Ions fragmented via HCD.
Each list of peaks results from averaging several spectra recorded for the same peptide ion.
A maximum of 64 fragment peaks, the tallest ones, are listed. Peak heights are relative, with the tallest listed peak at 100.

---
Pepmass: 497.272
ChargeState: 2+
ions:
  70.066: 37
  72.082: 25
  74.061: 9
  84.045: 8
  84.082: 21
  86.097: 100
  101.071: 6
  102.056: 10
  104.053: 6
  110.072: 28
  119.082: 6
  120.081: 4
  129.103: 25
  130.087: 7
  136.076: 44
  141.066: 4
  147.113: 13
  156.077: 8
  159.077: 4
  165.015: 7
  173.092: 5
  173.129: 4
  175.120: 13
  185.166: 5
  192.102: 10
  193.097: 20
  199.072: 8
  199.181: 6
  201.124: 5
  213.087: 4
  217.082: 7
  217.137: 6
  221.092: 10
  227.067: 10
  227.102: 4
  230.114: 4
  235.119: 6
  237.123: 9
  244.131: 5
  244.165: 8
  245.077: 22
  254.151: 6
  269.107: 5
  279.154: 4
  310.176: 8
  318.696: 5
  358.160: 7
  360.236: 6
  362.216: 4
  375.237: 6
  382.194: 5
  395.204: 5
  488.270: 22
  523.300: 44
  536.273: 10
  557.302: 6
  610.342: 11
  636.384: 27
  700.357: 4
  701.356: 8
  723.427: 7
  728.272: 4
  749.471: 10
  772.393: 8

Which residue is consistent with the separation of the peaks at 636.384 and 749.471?
Difference 113.087, in line with leucine or isoleucine (L/I) (residue mass 113.084).

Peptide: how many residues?
8 residues in total.

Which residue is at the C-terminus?
The residue is lysine (K).

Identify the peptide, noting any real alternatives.
EDLIYRGK
Confidence: very strong, 99%

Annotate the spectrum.
84.045 → imm E-H2O
84.082 → imm K-NH3
86.097 → imm L/I
102.056 → a1
129.103 → y1-H2O
130.087 → y1-NH3
136.076 → imm Y
147.113 → y1
217.082 → a2
227.067 → b2-H2O
245.077 → b2
318.696 → y5(2+)
358.160 → b3
360.236 → y3
375.237 → y6(2+)
488.270 → p-H2O(2+)
523.300 → y4
636.384 → y5
749.471 → y6
772.393 → b6-H2O

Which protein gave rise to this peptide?
Valine--tRNA ligase (valS, P07118), residues 163 to 170.

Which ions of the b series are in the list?
b2 and b3.

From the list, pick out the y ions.
y1, y3, y4, y5 and y6.

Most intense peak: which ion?
Identity of m/z 86.097: imm L/I - the immonium ion of leucine or isoleucine.